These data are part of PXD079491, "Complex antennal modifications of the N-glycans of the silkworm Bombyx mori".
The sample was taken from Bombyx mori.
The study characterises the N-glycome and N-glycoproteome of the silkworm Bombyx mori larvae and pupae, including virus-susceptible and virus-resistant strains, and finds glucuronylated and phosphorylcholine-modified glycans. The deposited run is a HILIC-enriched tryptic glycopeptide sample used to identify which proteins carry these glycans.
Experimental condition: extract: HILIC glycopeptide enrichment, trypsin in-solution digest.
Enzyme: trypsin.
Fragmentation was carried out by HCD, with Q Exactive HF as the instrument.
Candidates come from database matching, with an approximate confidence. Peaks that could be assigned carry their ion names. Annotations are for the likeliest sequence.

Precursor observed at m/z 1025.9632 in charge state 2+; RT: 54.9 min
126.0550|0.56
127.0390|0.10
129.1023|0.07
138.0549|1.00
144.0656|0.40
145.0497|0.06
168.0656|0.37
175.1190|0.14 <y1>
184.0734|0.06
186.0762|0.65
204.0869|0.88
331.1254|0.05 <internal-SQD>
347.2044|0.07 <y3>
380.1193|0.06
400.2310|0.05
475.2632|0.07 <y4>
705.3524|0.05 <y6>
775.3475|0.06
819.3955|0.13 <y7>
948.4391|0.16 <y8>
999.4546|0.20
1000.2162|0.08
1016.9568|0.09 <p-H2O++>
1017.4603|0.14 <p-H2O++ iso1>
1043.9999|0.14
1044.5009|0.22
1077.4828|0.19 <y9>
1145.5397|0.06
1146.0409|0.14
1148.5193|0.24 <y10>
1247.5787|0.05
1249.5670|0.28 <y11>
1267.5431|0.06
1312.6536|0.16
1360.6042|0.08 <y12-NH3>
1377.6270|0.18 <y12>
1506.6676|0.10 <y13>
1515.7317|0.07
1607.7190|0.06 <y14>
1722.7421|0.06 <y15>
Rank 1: LSQDTEQTAEENTEQATR
Chance of being right: 99%
Elemental formula: C80H131N25O38
Theoretical neutral mass: 2049.9087 Da
Explained intensity: 28%
Protein match: RRM domain-containing protein (101738259, A0A8R1WII4)
Residues whose order the peaks leave open: L1-Q3, T13-E14, A16-T17